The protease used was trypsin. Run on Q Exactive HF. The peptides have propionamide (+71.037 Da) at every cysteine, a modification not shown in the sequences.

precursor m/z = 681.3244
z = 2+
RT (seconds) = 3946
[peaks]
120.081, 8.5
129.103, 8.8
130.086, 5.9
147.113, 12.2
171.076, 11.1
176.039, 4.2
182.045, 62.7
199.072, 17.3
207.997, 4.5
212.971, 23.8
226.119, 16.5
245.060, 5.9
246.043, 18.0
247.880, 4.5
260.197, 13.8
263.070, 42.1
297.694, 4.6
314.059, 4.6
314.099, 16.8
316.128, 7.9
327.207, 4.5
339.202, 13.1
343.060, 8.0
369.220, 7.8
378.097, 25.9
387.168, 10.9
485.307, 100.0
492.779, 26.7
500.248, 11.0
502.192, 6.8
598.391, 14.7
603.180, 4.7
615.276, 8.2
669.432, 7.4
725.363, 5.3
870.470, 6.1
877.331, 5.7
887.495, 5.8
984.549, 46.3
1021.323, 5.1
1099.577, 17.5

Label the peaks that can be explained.
y4 485.307 | y8 984.549 | b2 263.070 | y8(2+) 492.779 | b3 378.097 | y9 1099.577 | b2-CH4SO 199.072 | b3-CH4SO 314.099 | internal PQ 226.119 | y5 598.391 | y2 260.197 | internal LPQ 339.202 | y1 147.113 | internal PW[Dioxidation]AL 500.248 | internal PW[Dioxidation]A 387.168 | y1-H2O 129.103 | internal PW[Dioxidation] 316.128 | y6 669.432 | internal DPW[Dioxidation]A 502.192 | y7-NH3 870.470 | y1-NH3 130.086 | b2-H2O 245.060 | y7 887.495 | b7 877.331 | internal PW[Dioxidation]ALPQ 725.363

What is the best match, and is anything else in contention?
DM[Oxidation]DPW[Dioxidation]ALPQLK, probability 90%

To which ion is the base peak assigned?
The peak at m/z 485.307 belongs to y4, i.e. the last 4 residues (PQLK), charge 1+.

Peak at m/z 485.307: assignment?
For m/z 485.307, the assignment is y4: the last 4 residues (PQLK), charge 1+.

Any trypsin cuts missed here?
No, none.